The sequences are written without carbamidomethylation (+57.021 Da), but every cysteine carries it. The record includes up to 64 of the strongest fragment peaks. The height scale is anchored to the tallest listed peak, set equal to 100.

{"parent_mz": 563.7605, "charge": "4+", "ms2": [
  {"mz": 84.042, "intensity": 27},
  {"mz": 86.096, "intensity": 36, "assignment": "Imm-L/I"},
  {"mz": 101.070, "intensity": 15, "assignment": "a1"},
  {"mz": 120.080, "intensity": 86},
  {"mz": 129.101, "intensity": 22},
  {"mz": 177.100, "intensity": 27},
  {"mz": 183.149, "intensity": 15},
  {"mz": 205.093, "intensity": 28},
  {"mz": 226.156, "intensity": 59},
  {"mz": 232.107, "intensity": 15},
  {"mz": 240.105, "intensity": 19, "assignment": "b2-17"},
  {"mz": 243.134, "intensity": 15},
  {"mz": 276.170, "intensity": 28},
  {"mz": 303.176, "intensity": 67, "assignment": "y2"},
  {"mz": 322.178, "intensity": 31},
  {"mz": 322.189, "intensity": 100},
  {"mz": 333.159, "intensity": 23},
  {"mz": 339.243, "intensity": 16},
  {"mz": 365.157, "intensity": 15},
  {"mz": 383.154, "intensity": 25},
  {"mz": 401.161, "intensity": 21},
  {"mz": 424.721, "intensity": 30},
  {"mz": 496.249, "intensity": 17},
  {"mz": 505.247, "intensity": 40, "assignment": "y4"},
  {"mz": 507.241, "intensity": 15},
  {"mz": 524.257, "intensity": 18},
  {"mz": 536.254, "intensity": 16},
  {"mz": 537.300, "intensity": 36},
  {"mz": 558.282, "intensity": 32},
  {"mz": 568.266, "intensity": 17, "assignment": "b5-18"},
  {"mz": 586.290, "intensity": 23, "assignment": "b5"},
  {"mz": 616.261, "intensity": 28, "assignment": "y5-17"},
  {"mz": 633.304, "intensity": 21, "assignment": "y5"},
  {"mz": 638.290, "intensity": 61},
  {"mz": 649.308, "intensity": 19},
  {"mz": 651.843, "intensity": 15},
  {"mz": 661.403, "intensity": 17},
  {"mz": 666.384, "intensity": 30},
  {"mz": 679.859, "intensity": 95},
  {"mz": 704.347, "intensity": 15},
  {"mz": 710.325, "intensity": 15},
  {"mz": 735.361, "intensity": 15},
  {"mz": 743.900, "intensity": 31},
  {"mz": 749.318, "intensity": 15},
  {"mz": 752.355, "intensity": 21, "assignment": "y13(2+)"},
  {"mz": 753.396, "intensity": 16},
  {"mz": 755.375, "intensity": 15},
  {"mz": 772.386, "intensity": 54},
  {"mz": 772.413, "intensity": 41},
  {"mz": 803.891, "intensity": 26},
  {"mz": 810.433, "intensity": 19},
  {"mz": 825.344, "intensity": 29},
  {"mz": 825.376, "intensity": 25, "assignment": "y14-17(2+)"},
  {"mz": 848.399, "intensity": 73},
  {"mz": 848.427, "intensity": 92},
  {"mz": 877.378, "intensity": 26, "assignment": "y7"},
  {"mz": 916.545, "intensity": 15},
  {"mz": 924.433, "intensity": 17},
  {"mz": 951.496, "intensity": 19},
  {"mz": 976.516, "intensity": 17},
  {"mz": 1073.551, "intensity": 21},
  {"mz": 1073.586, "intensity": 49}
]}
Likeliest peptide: QQIESYPTDSILEDQSDQR
P(correct): 90%
Mods: none
Elemental formula: C93H146N26O39
Theoretical neutral mass: 2251.0240 Da
Mass error: -4.9 ppm
Share of listed intensity explained: 18%
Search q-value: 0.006
Organism: Homo sapiens
Observed mass: 2251.013 Da

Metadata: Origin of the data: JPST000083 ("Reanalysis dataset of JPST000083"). The origin of the sample is Homo sapiens. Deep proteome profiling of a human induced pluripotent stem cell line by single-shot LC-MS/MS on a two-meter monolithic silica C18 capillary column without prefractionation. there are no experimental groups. Experimental condition: strain: 414C2 induced pluripotent stem cell line; material: cells. The peptides come from proteins digested with trypsin. Spectra were acquired on TripleTOF 5600.